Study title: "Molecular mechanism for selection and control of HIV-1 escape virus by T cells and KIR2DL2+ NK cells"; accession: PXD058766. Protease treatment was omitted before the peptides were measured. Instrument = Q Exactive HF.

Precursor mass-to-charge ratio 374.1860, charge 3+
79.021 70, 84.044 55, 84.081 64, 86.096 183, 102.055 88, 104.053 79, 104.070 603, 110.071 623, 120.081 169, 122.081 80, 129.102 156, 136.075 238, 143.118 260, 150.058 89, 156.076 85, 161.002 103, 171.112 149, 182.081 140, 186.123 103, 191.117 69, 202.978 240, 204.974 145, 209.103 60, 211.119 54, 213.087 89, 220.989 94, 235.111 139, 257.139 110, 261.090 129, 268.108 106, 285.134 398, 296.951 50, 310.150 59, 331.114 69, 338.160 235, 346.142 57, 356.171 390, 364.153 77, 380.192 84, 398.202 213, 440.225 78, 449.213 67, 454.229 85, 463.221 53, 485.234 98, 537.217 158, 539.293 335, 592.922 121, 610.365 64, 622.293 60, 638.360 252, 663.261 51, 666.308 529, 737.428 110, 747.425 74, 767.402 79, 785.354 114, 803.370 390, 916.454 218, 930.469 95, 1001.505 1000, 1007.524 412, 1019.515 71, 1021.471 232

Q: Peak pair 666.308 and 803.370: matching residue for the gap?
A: Subtraction gives 137.062, which matches the residue mass of histidine (H) (137.059).

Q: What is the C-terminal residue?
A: Y = tyrosine.

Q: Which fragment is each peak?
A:
ion	m/z
Imm-K-NH3	84.081
Imm-H	110.071
Imm-F	120.081
Imm-Y	136.075
a2	143.118
b2	171.112
y1	182.081
y5^2+	285.134
internal AFH	356.171
internal PDGK	398.202
y4	454.229
internal PDGKS	485.234
y6	666.308
y7-H2O	785.354
y7	803.370
y9	1021.471

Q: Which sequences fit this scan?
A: VAFHPDGKSY - 0.99

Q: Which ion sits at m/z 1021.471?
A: It is y9 at m/z 1021.471: the last 9 residues (AFHPDGKSY), charge 1+.